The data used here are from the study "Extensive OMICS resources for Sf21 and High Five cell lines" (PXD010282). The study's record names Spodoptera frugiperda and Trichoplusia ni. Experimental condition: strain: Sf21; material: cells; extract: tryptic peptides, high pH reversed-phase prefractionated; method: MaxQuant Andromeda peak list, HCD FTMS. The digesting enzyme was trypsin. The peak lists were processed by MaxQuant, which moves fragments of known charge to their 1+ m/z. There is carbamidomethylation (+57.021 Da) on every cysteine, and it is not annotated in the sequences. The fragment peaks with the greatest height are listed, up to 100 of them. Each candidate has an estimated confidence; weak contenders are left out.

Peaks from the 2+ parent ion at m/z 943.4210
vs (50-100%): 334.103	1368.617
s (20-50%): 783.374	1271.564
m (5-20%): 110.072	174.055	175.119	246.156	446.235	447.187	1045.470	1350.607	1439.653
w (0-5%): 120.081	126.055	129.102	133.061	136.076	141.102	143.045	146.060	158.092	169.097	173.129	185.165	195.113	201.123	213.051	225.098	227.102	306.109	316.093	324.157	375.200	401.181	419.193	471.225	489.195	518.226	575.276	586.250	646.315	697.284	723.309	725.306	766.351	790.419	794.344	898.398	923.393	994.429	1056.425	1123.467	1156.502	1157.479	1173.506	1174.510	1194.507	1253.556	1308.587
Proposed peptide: DW(+31.99)IAPPEFDHAEAEAR
Confidence: probable
PTMs: dioxidation on W2 | Formula: C83H116N22O29 | Calculated mass: 1884.8279 Da | Mass error: -0.2 ppm | Matched intensity: 85% | Measured neutral mass: 1884.827 Da | Stretches of unproven order: D1-W2
Peak assignments: 1368.62 y12; 334.10 b2; 1271.56 y11; 783.37 y7; 447.19 b3; 246.16 y2; 1045.47 y9; 1439.65 y13; 175.12 y1; 1350.61 y12-H2O; 110.07 immonium H; 446.24 y4; 898.40 y8; 1174.51 y10; 646.32 y6; 586.25 internal PPEFD; 306.11 a2; 141.10 internal AP-CO; 1253.56 y11-H2O; 324.16 internal PPE; 227.10 internal PE; 575.28 y5; 1156.50 y10-H2O; 419.19 a3; 1157.48 y10-NH3; 518.23 b4; 169.10 internal AP; 723.31 internal PPEFDH; 195.11 internal PP; 489.20 internal PEFD; 120.08 immonium F; 316.09 b2-H2O; 471.23 internal PPEF; 375.20 y3; 766.35 y7-NH3; 158.09 y1-NH3